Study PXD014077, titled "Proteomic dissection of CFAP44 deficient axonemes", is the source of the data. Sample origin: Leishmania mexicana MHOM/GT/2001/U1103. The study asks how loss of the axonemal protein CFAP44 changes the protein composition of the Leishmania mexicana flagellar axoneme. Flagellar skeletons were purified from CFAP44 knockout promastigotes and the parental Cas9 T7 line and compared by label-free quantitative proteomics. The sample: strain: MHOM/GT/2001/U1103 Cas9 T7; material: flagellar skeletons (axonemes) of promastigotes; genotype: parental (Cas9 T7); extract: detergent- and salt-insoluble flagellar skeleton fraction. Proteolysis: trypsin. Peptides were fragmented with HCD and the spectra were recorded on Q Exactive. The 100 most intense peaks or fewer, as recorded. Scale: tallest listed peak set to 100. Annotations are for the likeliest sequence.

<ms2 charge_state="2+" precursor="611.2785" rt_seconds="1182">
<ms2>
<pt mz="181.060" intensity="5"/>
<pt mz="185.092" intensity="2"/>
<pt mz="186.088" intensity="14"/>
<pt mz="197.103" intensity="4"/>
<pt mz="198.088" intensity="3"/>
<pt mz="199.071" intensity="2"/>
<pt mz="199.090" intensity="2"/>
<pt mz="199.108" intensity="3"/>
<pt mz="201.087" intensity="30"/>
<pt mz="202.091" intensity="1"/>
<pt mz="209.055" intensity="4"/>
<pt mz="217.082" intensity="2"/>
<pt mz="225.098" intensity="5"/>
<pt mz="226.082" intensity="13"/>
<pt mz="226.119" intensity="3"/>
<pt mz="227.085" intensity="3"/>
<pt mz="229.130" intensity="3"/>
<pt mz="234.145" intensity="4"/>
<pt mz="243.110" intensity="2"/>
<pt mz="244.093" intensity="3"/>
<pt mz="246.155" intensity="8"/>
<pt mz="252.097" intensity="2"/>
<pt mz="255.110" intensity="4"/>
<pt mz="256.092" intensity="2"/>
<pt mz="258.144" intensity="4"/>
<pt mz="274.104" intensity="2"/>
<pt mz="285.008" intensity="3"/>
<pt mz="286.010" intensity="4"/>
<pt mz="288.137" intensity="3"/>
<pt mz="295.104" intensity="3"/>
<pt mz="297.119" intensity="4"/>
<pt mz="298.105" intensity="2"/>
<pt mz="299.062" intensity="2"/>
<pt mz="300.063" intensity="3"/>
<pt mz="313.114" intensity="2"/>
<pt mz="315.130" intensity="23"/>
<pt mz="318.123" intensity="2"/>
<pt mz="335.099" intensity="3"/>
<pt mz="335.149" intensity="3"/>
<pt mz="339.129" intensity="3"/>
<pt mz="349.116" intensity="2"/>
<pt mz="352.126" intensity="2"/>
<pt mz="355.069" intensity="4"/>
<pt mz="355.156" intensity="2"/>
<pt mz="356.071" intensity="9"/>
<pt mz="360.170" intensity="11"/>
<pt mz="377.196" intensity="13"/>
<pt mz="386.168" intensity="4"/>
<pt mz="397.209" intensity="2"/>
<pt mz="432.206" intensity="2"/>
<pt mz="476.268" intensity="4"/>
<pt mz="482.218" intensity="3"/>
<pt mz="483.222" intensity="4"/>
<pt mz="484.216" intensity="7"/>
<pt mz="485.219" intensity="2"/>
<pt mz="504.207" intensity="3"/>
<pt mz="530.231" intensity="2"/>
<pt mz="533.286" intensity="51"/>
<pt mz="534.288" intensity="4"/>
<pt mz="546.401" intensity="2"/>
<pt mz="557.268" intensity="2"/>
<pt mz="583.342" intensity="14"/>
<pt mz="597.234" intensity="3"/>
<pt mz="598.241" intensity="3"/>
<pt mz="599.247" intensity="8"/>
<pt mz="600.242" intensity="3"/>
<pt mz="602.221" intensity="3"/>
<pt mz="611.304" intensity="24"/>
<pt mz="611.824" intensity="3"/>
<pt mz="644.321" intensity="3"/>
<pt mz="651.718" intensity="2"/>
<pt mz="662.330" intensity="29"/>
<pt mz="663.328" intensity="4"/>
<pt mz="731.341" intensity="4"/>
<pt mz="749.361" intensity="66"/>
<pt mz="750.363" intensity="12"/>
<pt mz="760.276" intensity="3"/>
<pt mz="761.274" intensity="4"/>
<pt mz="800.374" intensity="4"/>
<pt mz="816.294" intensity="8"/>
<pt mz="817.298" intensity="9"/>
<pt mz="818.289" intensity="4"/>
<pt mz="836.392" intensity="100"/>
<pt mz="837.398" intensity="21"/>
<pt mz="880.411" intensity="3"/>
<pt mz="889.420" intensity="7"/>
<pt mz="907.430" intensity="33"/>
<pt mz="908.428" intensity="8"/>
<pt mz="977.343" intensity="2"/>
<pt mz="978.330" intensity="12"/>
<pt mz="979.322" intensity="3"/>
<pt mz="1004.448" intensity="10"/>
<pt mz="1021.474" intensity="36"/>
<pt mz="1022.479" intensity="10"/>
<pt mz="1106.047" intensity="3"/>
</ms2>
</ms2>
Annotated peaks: internal NA (186.09), internal SE-H2O (199.07), b2 (201.09), b2 13C (202.09), internal SE (217.08), internal EN-H2O (226.08), internal EN-H2O 13C (227.09), y2-NH3 (229.13), internal EN (244.09), y2 (246.16), internal SEG-H2O (256.09), internal SEG (274.10), internal GVM (288.14), b3-H2O (297.12), b3-NH3 (298.11), b3 (315.13), y3-NH3 (360.17), y3 (377.20), b4 (386.17), y4 (476.27), y5 (533.29), y5 13C (534.29), y6-H2O (644.32), y6 (662.33), y6 13C (663.33), y7 (749.36), y7 13C (750.36), y8 (836.39), y8 13C (837.40), y9-H2O (889.42), y9 (907.43), y9 13C (908.43), y10-NH3 (1004.45), y10 (1021.47), y10 13C (1022.48)
First choice: AENASSEGVMAR
Posterior probability: 0.99
PTMs: none
Monoisotopic mass: 1220.5456 Da
Matched intensity: 69%
Cleavages seen: 9 of 11
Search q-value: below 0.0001
Protein match: Uncharacterized protein (LMXM_31_1220, E9B2P7)
Residues: 658-669
Taxon: Leishmania mexicana
Observed mass: 1220.542 Da
Residues whose order the peaks leave open: A1-E2, A11-R12